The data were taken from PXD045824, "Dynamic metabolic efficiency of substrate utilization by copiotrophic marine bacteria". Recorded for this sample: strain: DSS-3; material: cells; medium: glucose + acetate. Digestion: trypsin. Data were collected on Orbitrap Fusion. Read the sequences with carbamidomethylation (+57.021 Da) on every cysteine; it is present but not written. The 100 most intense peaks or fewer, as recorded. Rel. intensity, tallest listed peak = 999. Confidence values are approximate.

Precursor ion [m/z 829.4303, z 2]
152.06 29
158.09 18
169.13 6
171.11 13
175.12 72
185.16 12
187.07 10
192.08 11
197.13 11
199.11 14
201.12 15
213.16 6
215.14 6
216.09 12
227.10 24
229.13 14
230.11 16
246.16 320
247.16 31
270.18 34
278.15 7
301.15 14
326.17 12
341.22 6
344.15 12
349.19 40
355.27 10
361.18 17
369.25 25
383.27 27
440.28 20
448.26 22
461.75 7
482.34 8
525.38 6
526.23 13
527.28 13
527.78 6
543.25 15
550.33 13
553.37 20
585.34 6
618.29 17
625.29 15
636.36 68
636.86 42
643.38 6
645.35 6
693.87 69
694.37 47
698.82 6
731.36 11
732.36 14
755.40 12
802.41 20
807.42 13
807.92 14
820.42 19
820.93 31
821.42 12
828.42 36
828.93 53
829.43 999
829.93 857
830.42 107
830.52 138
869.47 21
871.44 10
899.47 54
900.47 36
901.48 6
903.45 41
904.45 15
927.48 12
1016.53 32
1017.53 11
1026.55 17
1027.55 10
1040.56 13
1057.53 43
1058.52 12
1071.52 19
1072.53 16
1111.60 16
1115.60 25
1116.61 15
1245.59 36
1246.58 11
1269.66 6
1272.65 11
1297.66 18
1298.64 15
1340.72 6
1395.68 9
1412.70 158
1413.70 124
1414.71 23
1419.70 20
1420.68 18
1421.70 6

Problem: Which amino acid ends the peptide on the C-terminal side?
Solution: It is arginine (R).

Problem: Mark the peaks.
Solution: 175.12 y1 +R, 246.16 y2 +A, 361.18 y3 +D, 618.29 y6 +AGE, 731.36 y7 +I, 802.41 y8 +A, 903.45 y9 +T, 1016.53 y10 +I, 1115.60 y11 +V, 636.36 y12(2+) +R, 693.87 y13(2+) +D, 543.25 b5, 755.40 b7 +VI, 927.48 b9 +TA, 1040.56 b10 +I, 1111.60 b11 +A, 1297.66 b13 +GE, 1412.70 b14 +D, 158.09 y1-NH3, 229.13 y2-NH3, 344.15 y3-NH3, 526.23 b5-NH3, 625.29 b6-NH3, 1395.68 b14-NH3, 820.42 parent-H2O(2+), 820.93 parent-NH3(2+), 829.43 parent(2+), 185.16 internal VI-CO, 187.07 internal GE, 197.13 internal IT-H2O, 213.16 internal VI, 215.14 internal IT, 247.16 y2 M+1, 636.86 y12(2+) M+1, 694.37 y13(2+) M+1, 821.42 parent-NH3(2+) M+1, 829.93 parent(2+) M+1, 904.45 y9 M+1, 1017.53 y10 M+1, 1116.61 y11 M+1, 1413.70 b14 M+1, 1414.71 b14 M+2

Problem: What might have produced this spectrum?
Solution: {"AAEDRVITAIAGEDAR": "very strong"}

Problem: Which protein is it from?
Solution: ATP-dependent protease ATPase subunit HslU (hslU, Q5LLP0, Ruegeria pomeroyi), residues 126 to 141.